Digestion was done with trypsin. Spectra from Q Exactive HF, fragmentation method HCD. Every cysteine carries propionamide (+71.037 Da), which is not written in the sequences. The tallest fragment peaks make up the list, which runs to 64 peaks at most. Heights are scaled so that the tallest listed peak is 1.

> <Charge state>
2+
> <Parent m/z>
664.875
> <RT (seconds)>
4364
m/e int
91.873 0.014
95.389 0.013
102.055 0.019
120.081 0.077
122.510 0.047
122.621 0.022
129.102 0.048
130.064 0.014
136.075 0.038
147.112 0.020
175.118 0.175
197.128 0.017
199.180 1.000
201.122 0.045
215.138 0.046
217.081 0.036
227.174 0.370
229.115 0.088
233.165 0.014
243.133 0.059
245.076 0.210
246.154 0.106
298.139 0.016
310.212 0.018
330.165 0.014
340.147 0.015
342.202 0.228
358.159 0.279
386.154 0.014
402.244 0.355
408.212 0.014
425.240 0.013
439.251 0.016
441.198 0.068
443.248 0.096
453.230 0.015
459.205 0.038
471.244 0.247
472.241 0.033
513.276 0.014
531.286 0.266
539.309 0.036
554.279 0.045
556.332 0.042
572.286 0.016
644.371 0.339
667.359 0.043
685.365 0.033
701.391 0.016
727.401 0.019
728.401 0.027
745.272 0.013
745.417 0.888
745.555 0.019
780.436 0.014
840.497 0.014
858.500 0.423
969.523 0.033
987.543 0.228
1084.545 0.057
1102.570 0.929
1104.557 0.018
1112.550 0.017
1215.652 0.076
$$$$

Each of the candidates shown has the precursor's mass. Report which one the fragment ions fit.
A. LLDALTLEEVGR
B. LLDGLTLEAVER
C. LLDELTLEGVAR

LLDELTLEGVAR, option C. Number of matched b and y ions: 6 for A, 6 for B and 13 for C.

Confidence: 99%
Annotated peaks:
* 102.055 = imm. E
* 175.118 = y1
* 197.128 = LT-H2O internal
* 199.180 = a2
* 215.138 = LT internal
* 217.081 = DE-CO internal
* 227.174 = b2
* 243.133 = EL internal
* 245.076 = DE internal
* 246.154 = y2
* 340.147 = LDE-H2O internal
* 342.202 = b3
* 358.159 = LDE internal
* 402.244 = y4
* 443.248 = a4
* 453.230 = b4-H2O
* 459.205 = DELT internal
* 471.244 = b4
* 513.276 = y5-H2O
* 531.286 = y5
* 644.371 = y6
* 667.359 = b6-H2O
* 727.401 = y7-H2O
* 745.417 = y7
* 840.497 = y8-H2O
* 858.500 = y8
* 969.523 = y9-H2O
* 987.543 = y9
* 1102.570 = y10
* 1215.652 = y11